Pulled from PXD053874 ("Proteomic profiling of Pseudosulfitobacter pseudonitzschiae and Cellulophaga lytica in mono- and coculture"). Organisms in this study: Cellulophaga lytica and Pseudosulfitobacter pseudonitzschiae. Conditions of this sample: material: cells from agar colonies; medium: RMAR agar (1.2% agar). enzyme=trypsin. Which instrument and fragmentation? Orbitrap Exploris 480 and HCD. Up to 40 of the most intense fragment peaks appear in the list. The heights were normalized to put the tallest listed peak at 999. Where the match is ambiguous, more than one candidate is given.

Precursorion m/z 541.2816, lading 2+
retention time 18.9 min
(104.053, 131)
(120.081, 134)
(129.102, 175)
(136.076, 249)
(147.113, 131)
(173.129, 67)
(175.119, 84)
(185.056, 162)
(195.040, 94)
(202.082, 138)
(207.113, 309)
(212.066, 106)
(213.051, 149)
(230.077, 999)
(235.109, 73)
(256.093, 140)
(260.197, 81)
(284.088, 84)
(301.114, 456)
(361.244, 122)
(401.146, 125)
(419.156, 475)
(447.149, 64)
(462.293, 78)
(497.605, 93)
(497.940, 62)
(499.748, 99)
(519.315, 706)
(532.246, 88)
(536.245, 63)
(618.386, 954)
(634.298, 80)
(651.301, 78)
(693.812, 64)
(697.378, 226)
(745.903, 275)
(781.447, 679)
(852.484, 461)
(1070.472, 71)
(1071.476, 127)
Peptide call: DNAYVGTTLK (near certain)
Modifications: none; Share of listed intensity explained: 69%; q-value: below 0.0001; Taxon: Cellulophaga lytica
Fragment ions:
- 147.113: y1+ +K
- 260.197: y2+ +L
- 361.244: y3+ +T
- 462.293: y4+ +T
- 519.315: y5+ +G
- 618.386: y6+ +V
- 781.447: y7+ +Y
- 852.484: y8+ +A
- 230.077: b2+ +DN
- 301.114: b3+ +A
- 129.102: y1-H2O+
- 212.066: b2-H2O+
- 213.051: b2-NH3+
- 284.088: b3-NH3+
- 447.149: b4-NH3+
- 202.082: a2+
- 207.113: int. AY-CO
- 235.109: int. AY
- 136.076: imm(Y)